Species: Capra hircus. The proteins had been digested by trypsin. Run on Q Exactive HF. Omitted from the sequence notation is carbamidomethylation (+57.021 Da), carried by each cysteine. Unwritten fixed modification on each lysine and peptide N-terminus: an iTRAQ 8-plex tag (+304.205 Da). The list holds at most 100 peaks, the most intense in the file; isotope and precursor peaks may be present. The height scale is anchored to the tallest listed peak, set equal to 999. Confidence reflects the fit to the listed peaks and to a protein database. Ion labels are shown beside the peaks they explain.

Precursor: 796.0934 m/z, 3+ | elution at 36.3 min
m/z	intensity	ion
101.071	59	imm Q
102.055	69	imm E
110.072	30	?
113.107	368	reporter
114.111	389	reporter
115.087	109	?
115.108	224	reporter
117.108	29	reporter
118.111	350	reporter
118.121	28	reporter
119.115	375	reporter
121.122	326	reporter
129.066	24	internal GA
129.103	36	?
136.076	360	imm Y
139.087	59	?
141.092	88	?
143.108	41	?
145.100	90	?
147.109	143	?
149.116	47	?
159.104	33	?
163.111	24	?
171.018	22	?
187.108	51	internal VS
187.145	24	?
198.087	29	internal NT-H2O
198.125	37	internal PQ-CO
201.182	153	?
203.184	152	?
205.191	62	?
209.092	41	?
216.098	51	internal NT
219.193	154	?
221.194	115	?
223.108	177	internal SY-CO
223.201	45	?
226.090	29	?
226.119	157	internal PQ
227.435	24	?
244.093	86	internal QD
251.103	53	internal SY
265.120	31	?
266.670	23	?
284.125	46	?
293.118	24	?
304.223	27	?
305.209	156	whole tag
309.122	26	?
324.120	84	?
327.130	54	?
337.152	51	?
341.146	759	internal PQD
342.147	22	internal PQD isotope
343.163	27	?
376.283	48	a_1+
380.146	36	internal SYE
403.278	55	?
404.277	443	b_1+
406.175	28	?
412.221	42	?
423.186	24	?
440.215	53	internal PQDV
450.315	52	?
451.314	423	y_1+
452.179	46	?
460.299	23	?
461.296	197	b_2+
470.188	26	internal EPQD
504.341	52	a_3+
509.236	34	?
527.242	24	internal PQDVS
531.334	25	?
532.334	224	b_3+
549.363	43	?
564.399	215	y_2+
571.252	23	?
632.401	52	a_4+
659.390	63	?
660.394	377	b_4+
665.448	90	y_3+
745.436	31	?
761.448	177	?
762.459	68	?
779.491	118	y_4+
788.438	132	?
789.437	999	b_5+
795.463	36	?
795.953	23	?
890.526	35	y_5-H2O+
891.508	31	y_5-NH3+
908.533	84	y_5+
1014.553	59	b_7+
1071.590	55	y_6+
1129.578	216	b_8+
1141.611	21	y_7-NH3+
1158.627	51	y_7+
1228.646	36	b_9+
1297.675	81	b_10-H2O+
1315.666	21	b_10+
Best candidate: VGAQEPQDVSYENTLK, very strong, 99%
PTMs: only the fixed ones
Explained intensity: 74%
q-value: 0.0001
Measured neutral mass: 2385.258 Da
Residues whose order the peaks leave open: P6-Q7